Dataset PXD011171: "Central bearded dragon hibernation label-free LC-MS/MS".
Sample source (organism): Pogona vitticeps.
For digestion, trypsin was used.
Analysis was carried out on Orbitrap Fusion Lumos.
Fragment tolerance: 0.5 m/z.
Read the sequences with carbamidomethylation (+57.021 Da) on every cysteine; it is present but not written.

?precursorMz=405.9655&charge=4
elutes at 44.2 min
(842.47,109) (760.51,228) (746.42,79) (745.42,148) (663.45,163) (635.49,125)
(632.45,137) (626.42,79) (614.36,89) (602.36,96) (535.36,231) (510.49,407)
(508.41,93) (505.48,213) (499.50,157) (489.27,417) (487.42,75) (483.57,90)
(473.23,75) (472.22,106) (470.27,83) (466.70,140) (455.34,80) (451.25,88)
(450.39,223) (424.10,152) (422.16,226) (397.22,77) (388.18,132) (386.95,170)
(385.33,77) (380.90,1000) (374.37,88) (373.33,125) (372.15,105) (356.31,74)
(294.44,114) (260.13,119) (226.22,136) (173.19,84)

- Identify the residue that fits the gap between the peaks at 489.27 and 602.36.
  The step is 113.09; leucine or isoleucine (L/I) has residue mass 113.08 and matches it.

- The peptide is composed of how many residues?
  14 residues long.

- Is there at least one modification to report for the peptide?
  Negative.

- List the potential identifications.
  NKMDISGDPKFLQK
Posterior probability: 99%

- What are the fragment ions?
  356.31 is b3-H2O, 380.90 is y6++, 466.70 is y8++, 472.22 is b4-NH3, 489.27 is b4, 510.49 is y9++, 535.36 is y4, 602.36 is b5, 663.45 is y5, 746.42 is b7, 760.51 is y6

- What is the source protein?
  Myosin-binding protein C, fast-type isoform X1 (MYBPC2, A0A6J0UT60), residues 1086 to 1099.

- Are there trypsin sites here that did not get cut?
  2, on the C-terminal side of K2 and K10.

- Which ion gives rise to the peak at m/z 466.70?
  What appears at m/z 466.70 is y8++, namely the last 8 residues (GDPKFLQK), charge 2+.

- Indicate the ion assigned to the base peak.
  m/z 380.90, ion y6++, the last 6 residues (PKFLQK), charge 2+.